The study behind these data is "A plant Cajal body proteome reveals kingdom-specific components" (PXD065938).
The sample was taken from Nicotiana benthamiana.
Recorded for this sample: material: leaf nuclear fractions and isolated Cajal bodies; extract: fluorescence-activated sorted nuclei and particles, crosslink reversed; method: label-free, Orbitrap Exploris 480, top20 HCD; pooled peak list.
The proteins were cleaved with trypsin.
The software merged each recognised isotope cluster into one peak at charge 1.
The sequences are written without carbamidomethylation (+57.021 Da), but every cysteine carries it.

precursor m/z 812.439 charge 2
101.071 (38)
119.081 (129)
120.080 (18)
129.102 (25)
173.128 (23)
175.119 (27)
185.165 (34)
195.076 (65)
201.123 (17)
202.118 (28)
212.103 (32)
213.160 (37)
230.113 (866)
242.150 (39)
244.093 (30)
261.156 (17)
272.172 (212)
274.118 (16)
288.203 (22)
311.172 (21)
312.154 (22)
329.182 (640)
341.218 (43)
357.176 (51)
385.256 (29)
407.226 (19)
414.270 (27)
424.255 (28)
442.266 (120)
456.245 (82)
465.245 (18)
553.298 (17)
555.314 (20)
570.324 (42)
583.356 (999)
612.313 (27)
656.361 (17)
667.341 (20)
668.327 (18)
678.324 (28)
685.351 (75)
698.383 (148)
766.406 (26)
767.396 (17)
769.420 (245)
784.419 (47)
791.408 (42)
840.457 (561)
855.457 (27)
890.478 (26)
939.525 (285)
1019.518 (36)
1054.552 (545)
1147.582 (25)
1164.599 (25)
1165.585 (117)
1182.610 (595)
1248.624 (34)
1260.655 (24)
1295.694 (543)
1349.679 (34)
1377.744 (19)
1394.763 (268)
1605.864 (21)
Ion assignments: 175.119 is y1 +R | 272.172 is y2 +P | 385.256 is y3 +L | 583.356 is y5 +PT | 698.383 is y6 +D | 769.420 is y7 +A | 840.457 is y8 +A | 939.525 is y9 +V | 1054.552 is y10 +D | 1182.610 is y11 +Q | 1295.694 is y12 +L | 1394.763 is y13 +V | 230.113 is b2 +TQ | 329.182 is b3 +V | 442.266 is b4 +L | 570.324 is b5 +Q | 685.351 is b6 +D | 784.419 is b7 +V | 855.457 is b8 +A | 1164.599 is y11-H2O | 1165.585 is y11-NH3 | 1377.744 is y13-NH3 | 212.103 is b2-H2O | 311.172 is b3-H2O | 312.154 is b3-NH3 | 424.255 is b4-H2O | 553.298 is b5-NH3 | 667.341 is b6-H2O | 668.327 is b6-NH3 | 766.406 is b7-H2O | 767.396 is b7-NH3 | 202.118 is a2 | 414.270 is a4 | 185.165 is internal VL-CO | 213.160 is internal VL | 242.150 is internal LQ | 244.093 is internal QD | 341.218 is internal QVL | 357.176 is internal LQD | 456.245 is internal VLQD | 101.071 is Imm-Q
Putative peptide: TQVLQDVAADPTLPR (0.99)
Modified residues: none
Chemical formula: C70H118N20O24
Protein: DNA-directed RNA polymerase subunit (LOC104246154, A0A1U7YE40)
Residues: 56-70